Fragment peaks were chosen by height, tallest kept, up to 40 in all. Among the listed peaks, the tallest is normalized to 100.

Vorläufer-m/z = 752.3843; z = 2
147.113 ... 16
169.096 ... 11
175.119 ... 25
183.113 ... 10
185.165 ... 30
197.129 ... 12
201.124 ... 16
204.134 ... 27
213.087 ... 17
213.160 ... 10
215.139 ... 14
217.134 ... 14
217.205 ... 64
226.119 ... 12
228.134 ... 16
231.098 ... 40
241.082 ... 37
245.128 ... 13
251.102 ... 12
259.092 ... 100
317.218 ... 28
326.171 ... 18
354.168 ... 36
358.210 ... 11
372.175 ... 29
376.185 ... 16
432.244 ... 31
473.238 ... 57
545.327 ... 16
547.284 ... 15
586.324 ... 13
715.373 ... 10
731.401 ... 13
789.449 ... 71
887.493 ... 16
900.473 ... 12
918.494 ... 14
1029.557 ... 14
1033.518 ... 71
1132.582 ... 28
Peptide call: EELVDEPFLDLGK
Probability correct: 99%
Alternative assignments: -
Modifications: none | Molecular formula: C68H106N14O24 | Calculated monoisotopic mass: 1502.7504 Da | Explained intensity: 71% | Backbone bonds with an ion: 10 of 12 | Protein's organism: Homo sapiens | Measured neutral mass: 1502.754 Da | Order not fixed by the main ion series: P7-F8
Explained peaks:
147.113 ... 16 <y1>
169.096 ... 11 <unassigned>
175.119 ... 25 <unassigned>
183.113 ... 10 <unassigned>
185.165 ... 30 <int(LV-CO)>
197.129 ... 12 <unassigned>
201.124 ... 16 <unassigned>
204.134 ... 27 <y2>
213.087 ... 17 <unassigned>
213.160 ... 10 <int(LV)>
215.139 ... 14 <unassigned>
217.134 ... 14 <int(PF-CO)>
217.205 ... 64 <unassigned>
226.119 ... 12 <unassigned>
228.134 ... 16 <unassigned>
231.098 ... 40 <a2>
241.082 ... 37 <b2-H2O>
245.128 ... 13 <int(PF)>
251.102 ... 12 <unassigned>
259.092 ... 100 <b2>
317.218 ... 28 <y3>
326.171 ... 18 <unassigned>
354.168 ... 36 <b3-H2O>
358.210 ... 11 <int(PFL)>
372.175 ... 29 <b3>
376.185 ... 16 <int(FLD)>
432.244 ... 31 <y4>
473.238 ... 57 <int(PFLD)>
545.327 ... 16 <y5>
547.284 ... 15 <unassigned>
586.324 ... 13 <int(PFLDL)>
715.373 ... 10 <unassigned>
731.401 ... 13 <unassigned>
789.449 ... 71 <y7>
887.493 ... 16 <unassigned>
900.473 ... 12 <y8-H2O>
918.494 ... 14 <y8>
1029.557 ... 14 <unassigned>
1033.518 ... 71 <y9>
1132.582 ... 28 <y10>

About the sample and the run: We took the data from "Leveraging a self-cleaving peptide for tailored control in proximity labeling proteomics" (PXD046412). The analysed material came from Homo sapiens. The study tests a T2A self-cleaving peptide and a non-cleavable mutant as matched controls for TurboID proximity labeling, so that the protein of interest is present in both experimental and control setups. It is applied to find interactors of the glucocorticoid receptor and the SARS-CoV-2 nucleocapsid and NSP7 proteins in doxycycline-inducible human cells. The sample: material: cells; extract: streptavidin pull-down of biotinylated proteins. The digest was prepared with trypsin. The peptides were measured on Q Exactive HF. Peaks come from MaxQuant's processed lists, in which most multiply charged fragments are given as 1+.